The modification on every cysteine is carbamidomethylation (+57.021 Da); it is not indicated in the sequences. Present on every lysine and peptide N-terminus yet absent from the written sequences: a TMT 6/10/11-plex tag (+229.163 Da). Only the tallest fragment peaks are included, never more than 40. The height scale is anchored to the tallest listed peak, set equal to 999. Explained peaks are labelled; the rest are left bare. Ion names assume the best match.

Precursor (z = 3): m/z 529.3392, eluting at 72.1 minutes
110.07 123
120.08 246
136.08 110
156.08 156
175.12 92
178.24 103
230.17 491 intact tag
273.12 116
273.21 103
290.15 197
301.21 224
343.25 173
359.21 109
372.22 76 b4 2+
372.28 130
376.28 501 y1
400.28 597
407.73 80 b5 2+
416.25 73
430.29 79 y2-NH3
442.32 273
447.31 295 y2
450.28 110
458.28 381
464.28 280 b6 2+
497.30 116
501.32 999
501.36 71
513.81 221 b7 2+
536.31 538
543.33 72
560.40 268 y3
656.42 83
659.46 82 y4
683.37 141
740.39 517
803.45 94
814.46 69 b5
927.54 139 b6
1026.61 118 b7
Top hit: RVEEALVLAK - 99%
Mods: only the fixed ones; Chemical formula: C66[13C]8H130N16[15N]2O19; Error: -0.7 ppm; Matched intensity: 31%; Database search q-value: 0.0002; Source protein: CNH domain-containing protein (TGFBRAP1, A0ABI7W442); Order taken from the database: R1-E4

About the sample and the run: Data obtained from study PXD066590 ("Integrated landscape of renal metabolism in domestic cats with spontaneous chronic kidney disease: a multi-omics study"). The analysed material came from Felis catus. The study profiles metabolic reprogramming in the kidneys of domestic cats with spontaneous chronic kidney disease, comparing healthy controls, early-stage (IRIS 1/2) and late-stage (IRIS 3/4) CKD. Renal cortex and medulla proteomes were measured with TMT 6-plex multiplexing, with pooled reference channels in every set, alongside serum metabolomics and tissue RNA-seq. Experimental condition: material: kidney cortex. Proteins were cut into peptides with trypsin. Acquired on Orbitrap Fusion Lumos.